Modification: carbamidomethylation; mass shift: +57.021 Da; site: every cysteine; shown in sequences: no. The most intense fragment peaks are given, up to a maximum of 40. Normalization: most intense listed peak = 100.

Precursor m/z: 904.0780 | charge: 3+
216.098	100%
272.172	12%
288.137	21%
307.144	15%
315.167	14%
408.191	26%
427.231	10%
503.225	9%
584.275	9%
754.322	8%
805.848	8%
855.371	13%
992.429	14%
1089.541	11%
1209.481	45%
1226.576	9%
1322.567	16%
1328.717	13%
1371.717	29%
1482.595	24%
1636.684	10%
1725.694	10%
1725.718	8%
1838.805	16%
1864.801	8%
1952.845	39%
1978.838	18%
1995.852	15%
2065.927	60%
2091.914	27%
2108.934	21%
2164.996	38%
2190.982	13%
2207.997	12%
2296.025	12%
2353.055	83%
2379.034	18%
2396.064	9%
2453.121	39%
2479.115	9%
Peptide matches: not identified

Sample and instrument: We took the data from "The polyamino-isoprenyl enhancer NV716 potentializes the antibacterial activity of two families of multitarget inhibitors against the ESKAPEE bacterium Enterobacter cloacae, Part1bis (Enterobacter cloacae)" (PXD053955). The sample was taken from Enterobacter cloacae. Experimental condition: strain: ATCC 23355; material: cell lysate; extract: streptavidin enrichment of click-labelled proteins. Proteins were digested with trypsin. Data were collected on Q Exactive Plus. Where isotope peaks gave a fragment's charge, it was converted to its singly charged m/z.